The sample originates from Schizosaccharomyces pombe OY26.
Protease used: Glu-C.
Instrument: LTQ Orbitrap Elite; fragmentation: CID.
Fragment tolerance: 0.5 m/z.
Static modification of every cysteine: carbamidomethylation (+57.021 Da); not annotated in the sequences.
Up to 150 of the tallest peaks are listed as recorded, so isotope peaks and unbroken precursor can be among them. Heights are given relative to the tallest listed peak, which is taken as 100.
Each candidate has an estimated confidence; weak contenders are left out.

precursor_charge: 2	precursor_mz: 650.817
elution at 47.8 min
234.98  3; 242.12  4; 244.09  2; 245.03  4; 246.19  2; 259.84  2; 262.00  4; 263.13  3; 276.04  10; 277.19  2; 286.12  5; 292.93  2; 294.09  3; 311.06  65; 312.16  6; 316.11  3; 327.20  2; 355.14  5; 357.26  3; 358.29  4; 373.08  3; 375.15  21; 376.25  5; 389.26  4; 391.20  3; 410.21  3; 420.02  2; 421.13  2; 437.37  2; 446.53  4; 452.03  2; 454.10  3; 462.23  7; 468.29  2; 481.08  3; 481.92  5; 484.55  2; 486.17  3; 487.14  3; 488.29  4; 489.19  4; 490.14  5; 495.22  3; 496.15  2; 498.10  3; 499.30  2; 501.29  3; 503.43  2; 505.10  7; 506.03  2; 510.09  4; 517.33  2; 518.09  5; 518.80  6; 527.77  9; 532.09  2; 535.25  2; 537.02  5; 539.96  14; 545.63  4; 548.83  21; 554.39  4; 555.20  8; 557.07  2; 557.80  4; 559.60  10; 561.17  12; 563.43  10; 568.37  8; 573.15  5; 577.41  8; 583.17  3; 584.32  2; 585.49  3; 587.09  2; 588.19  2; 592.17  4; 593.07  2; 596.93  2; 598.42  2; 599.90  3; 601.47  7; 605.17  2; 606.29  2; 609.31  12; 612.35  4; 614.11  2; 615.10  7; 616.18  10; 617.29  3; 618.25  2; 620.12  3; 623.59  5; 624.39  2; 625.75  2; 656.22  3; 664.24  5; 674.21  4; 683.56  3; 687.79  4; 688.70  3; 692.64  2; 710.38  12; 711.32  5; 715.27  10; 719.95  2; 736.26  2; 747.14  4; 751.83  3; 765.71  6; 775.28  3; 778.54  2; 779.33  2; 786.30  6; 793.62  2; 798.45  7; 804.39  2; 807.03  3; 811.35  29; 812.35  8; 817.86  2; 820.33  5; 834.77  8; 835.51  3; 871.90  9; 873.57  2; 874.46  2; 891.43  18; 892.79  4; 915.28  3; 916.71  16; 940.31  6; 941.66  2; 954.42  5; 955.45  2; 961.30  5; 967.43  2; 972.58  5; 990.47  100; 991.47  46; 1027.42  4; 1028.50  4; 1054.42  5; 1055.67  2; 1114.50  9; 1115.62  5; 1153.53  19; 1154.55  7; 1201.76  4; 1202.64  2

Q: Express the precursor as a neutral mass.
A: Mass (neutral) 1299.619 Da, computed as (m/z − 1.00728) × 2.

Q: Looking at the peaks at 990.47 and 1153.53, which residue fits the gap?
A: The peaks are 163.06 apart, matching tyrosine (Y) with residue mass 163.06.

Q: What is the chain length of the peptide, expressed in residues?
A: A total of 12 residues.

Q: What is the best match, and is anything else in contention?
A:
1. VSSSETTKAVYE | almost certain

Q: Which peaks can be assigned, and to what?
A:
- y2, 311.06
- y3, 410.21
- b5, 490.14
- y10-H2O^2, 548.83
- y5, 609.31
- y6, 710.38
- y6 M+1, 711.32
- y7, 811.35
- y7 M+1, 812.35
- b8, 820.33
- b9, 891.43
- b10, 990.47
- b10 M+1, 991.47
- y9, 1027.42
- y10, 1114.50
- y10 M+1, 1115.62
- b11, 1153.53
- b11 M+1, 1154.55

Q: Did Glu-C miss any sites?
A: 1 (after E5).